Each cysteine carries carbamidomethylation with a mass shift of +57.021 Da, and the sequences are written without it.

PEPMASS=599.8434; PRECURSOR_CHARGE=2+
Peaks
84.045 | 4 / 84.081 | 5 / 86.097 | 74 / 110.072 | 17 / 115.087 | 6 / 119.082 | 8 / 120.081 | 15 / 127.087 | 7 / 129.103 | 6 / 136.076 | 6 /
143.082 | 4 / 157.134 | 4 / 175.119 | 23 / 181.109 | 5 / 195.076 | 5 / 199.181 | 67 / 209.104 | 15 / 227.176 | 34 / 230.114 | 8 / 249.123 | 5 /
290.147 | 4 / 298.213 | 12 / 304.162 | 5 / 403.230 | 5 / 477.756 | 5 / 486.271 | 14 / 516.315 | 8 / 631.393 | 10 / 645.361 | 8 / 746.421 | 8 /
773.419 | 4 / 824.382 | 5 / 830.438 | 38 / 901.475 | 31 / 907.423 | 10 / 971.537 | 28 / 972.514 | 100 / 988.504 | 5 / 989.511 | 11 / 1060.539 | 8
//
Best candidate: LIAAGQELIDR
P(correct): 0.99
Alternatives: none found
Theoretical neutral mass: 1197.6717 Da; Backbone bonds with an ion: 9 of 10; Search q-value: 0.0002; Neutral mass: 1197.672 Da
Peak identities: imm. E-H2O = 84.045, imm. L/I = 86.097, int. AA-CO = 115.087, int. AA = 143.082, y1 = 175.119, a2 = 199.181, b2 = 227.176, y2 = 290.147, b3 = 298.213, y3 = 403.230, y9-H2O++ = 477.756, y4 = 516.315, y5 = 645.361, y6 = 773.419, y7 = 830.438, y8 = 901.475, y9 = 972.514

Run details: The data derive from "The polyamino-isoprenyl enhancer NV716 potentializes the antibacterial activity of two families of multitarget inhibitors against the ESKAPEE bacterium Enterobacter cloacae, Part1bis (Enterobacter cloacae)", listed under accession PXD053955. The sample derives from Enterobacter cloacae. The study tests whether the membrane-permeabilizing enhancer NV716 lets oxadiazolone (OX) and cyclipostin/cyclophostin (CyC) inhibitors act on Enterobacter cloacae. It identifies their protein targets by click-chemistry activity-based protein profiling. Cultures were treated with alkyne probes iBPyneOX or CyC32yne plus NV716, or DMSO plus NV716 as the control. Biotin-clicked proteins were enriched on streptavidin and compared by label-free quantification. Conditions of this sample: strain: ATCC 23355; material: cell lysate; extract: streptavidin enrichment of click-labelled proteins. The proteins underwent trypsin digestion. Instrument: Q Exactive Plus. Charge deconvolution was applied to those fragments whose charge was readable.